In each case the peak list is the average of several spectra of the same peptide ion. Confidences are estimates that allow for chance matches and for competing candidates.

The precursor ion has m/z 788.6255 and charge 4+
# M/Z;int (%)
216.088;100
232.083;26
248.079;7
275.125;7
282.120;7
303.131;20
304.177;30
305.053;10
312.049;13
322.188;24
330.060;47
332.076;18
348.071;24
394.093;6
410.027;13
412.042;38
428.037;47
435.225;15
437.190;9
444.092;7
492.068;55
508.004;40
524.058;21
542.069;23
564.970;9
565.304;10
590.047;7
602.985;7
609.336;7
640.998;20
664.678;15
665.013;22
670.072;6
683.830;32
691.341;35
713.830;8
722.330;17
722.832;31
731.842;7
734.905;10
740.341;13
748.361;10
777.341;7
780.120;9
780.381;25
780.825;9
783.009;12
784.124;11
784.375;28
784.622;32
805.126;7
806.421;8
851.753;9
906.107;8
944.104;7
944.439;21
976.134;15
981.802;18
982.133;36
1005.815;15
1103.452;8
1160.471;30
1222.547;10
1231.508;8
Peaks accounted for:
* 437.190 = y4
* 1103.452 = y11
* 1160.471 = y12
* 1231.508 = y13
* 783.009 = y23+++
* 1222.547 = y24++
* 944.104 = y28+++
* 981.802 = y29+++
* 322.188 = b3
* 609.336 = b6
* 734.905 = b14++
* 564.970 = b16+++
* 602.985 = b17+++
* 640.998 = b18+++
* 664.678 = b19+++
* 282.120 = y3-H2O
* 304.177 = b3-H2O
* 784.124 = precursor-H2O++++
* 303.131 = int. GGTS
* 565.304 = b16+++ isotope
* 665.013 = b19+++ isotope
* 784.375 = precursor-H2O++++ isotope
* 784.622 = precursor-H2O++++ 2nd isotope
* 944.439 = y28+++ isotope
* 982.133 = y29+++ isotope
Peptide call: HAISTVVPSRPVSHHSNNAGGGTSSNYHHGS
Reliability: 0.90
From protein: RNA-binding protein Hfq (hfq, P0A6X3)
Residues: 57-87
Residues whose order the peaks leave open: H1-A2, S4-V6, S9-H14, H15-S16, G21-Y27, H28-S31

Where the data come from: This one is from Escherichia coli. Peptide fragmentation: HCD.